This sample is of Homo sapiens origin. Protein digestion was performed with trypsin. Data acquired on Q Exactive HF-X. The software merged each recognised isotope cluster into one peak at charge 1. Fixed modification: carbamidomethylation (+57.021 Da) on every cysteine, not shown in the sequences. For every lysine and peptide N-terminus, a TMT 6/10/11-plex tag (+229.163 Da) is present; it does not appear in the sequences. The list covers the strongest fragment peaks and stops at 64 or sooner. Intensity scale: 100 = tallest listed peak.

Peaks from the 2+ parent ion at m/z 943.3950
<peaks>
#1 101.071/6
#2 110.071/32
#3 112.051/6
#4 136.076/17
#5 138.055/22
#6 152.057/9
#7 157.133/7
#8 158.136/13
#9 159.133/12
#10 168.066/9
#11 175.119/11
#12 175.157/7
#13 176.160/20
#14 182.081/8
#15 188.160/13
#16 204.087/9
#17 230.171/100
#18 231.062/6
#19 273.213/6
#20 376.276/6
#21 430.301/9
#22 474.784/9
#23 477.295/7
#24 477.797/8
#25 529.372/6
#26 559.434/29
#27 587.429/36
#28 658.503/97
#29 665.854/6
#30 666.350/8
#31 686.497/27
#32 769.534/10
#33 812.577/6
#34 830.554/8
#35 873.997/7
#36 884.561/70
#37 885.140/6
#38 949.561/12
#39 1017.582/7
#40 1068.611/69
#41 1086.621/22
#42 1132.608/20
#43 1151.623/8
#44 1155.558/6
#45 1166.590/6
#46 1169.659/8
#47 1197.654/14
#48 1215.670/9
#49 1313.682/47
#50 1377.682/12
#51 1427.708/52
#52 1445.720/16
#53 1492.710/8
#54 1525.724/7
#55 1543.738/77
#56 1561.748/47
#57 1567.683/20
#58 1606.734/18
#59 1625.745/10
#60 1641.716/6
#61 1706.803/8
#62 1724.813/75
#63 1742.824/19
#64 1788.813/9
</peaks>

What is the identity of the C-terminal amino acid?
Tyrosine, symbol Y.

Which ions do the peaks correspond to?
182.081 = y1+, 587.429 = b1+, 686.497 = b2+, 769.534 = b3-CH4SO+, 884.561 = b4-CH4SO+, 1017.582 = b5-H3PO4+, 1132.608 = b6-H3PO4+, 1166.590 = b6-CH4SO+, 1606.734 = b10-H3PO4+, 559.434 = a1+, 658.503 = a2+, 136.076 = Imm-Y, 230.171 = whole tag

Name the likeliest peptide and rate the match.
1. KVM[Oxidation]DS[Phospho]DEDDDY (confidence 98%)

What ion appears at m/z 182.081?
At m/z 182.081 the ion is y1+, which denotes the last residue (Y), charge 1+.

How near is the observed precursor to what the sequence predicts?
That is an error of +0.7 ppm, since the calculated m/z is 943.3944.

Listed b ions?
b1 and b2.

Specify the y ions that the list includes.
y1.